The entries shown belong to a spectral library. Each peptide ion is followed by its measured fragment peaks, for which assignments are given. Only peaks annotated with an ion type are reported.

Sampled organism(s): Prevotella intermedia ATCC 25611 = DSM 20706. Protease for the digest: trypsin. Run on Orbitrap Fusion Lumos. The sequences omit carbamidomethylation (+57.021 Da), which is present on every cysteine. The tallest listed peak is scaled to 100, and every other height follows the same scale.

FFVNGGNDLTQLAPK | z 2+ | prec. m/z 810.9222
-----
267.149;100 (a2),
295.144;82 (b2),
244.165;59 (y2),
120.080;57 (immonium F),
1227.630;32 (y12),
1113.587;26 (y11),
315.203;19 (y3),
1326.706;15 (y13),
657.394;14 (y6),
1056.570;9 (y10),
147.112;9 (y1),
770.474;9 (y7),
556.345;8 (y5),
1210.608;8 (y12-NH3),
999.542;7 (y9),
885.500;7 (y8),
214.118;6 (int VN),
129.102;5 (y1-H2O),
539.317;5 (y5-NH3),
428.286;5 (y4),
226.154;4 (y2-H2O)
-----
Est. probability: 99%

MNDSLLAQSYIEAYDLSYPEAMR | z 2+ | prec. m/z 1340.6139
-----
603.293;100 (y5),
1444.638;61 (y12),
1557.724;59 (y13),
966.471;49 (y8),
1315.595;43 (y11),
1807.814;41 (y15),
1244.560;37 (y10),
853.388;34 (y7),
1082.494;23 (y9 iso1),
561.234;22 (b5),
1081.487;22 (y9),
175.117;14 (y1)
-----
Est. probability: 99%

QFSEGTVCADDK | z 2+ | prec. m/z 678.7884
-----
1081.446;100 (y10),
670.285;96 (precursor-H2O^2 iso1),
865.368;90 (y8),
669.784;75 (precursor-H2O^2),
608.231;71 (y5),
248.139;67 (a2),
262.139;61 (y2),
707.302;50 (y6),
808.345;43 (y7),
129.102;40 (y1-H2O),
994.411;38 (y9),
448.203;36 (y4),
217.081;32 (int SE),
377.166;31 (y3),
259.107;22 (b2-NH3),
346.139;22 (b3-NH3),
147.112;20 (y1),
276.133;17 (b2)
-----
Est. probability: 99%

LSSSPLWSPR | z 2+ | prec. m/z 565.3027
-----
755.420;100 (y6),
929.484;61 (y8),
1016.516;40 (y9),
545.283;37 (y4),
378.214;35 (y6^2),
201.123;27 (b2),
86.096;25 (immonium L/I),
173.128;25 (a2),
359.204;24 (y3),
842.451;22 (y7),
658.367;19 (y5),
270.145;14 (b3-H2O),
357.177;10 (b4-H2O),
272.172;8 (y2),
211.144;7 (int PL),
183.113;7 (b2-H2O),
456.241;7 (y8-H2O^2),
183.149;6 (int PL-CO),
421.730;5 (y7^2),
157.061;5 (int SS-H2O),
412.725;4 (y7-H2O^2),
175.119;3 (y1),
255.145;3 (y2-NH3),
998.506;3 (y9-H2O),
175.071;3 (int SS),
147.076;3 (int SS-CO),
484.256;2 (int SPLW),
298.176;2 (int SPL),
738.396;2 (y6-NH3),
397.224;2 (int PLW),
280.166;2 (int SPL-H2O),
347.192;2 (a4),
911.474;2 (y8-H2O),
342.177;2 (y3-NH3),
375.188;2 (b4),
185.092;2 (int SP),
159.091;1 (immonium W),
454.231;1 (b5-H2O),
288.155;1 (b3),
157.097;1 (int SP-CO)
-----
Est. probability: 99%

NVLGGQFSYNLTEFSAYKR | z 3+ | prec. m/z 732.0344
-----
186.123;100 (a2),
214.118;39 (b2),
1001.507;33 (y8),
991.505;28 (y17^2 iso1),
1228.633;24 (y10),
1478.728;22 (y12),
934.452;21 (y16^2),
1114.592;20 (y9),
900.461;15 (y7),
771.415;15 (y6),
1391.698;14 (y11),
990.997;12 (y17^2),
175.118;11 (y1),
624.347;11 (y5),
136.075;10 (immonium Y),
120.080;10 (immonium F),
1625.796;10 (y13),
739.867;8 (y12^2),
243.108;7 (int GGQ),
327.202;7 (b3),
356.193;7 (int LGGQ),
982.477;6 (y17-NH3^2),
868.922;6 (y14-NH3^2),
390.177;5 (int GGQF),
303.214;4 (y2),
813.406;4 (y13^2),
537.312;4 (y4),
466.276;3 (y3)
-----
Est. probability: 99%